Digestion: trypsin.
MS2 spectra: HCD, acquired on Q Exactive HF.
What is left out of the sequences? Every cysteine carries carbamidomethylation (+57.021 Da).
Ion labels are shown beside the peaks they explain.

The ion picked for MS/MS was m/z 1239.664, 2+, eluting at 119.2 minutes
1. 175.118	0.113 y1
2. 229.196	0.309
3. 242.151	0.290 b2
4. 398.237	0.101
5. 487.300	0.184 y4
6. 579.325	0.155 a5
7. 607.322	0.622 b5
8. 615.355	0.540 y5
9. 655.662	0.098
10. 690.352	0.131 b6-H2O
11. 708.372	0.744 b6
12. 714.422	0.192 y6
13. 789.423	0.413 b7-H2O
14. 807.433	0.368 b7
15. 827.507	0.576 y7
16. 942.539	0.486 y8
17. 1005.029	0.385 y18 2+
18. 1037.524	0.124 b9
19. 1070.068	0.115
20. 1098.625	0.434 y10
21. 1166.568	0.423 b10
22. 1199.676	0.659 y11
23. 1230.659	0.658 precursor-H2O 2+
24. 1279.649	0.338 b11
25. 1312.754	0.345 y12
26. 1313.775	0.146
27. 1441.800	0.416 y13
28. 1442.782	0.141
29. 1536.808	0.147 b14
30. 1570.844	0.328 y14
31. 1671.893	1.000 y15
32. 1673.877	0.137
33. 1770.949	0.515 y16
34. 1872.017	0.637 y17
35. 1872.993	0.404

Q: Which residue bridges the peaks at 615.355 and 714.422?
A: Subtraction gives 99.067, which matches the residue mass of valine (V) (99.068).

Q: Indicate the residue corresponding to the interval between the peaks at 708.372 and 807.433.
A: Observed 99.061, residue mass 99.068, matched to valine (V).

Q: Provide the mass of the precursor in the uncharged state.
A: The m/z less the proton mass (1.00728), all multiplied by 2, is 2477.313 Da.

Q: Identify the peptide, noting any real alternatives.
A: LQVEHTVTEEITGVDLVQAQIR (confidence 99%)